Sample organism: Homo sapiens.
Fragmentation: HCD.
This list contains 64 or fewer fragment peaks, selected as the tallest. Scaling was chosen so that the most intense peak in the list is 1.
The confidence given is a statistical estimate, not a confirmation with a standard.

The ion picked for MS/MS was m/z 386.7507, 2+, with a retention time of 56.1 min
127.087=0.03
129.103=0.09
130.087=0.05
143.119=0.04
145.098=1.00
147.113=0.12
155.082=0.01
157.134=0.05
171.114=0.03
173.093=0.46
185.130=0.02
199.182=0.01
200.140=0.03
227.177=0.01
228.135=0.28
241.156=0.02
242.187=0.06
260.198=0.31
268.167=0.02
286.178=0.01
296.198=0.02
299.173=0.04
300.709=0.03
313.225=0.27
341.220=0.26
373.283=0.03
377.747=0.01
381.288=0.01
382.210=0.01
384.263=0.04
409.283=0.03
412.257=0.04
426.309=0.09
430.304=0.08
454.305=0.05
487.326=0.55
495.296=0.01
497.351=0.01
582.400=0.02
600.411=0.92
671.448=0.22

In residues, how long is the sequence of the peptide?
Residue count: 8.

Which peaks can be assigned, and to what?
147.113 (y1 +K), 260.198 (y2 +L), 373.283 (y3 +I), 430.304 (y4 +G), 487.326 (y5 +G), 600.411 (y6 +L), 300.709 (y6++), 671.448 (y7 +A), 173.093 (b2 +TA), 286.178 (b3 +L), 129.103 (y1-H2O), 130.087 (y1-NH3), 242.187 (y2-H2O), 155.082 (b2-H2O), 268.167 (b3-H2O), 382.210 (b5-H2O), 495.296 (b6-H2O), 145.098 (a2), 377.747 (prec-H2O++), 143.119 (int. LG-CO), 157.134 (int. AL-CO), 171.114 (int. LG), 185.130 (int. AL), 199.182 (int. IL-CO), 227.177 (int. IL), 228.135 (int. LGG), 299.173 (int. ALGG), 341.220 (int. LGGI)

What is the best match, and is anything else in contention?
TALGGILK (firm)

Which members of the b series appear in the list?
b2 and b3.

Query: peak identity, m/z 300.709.
The peak at m/z 300.709 is the ion y6++, which here means the last 6 residues (LGGILK), charge 2+.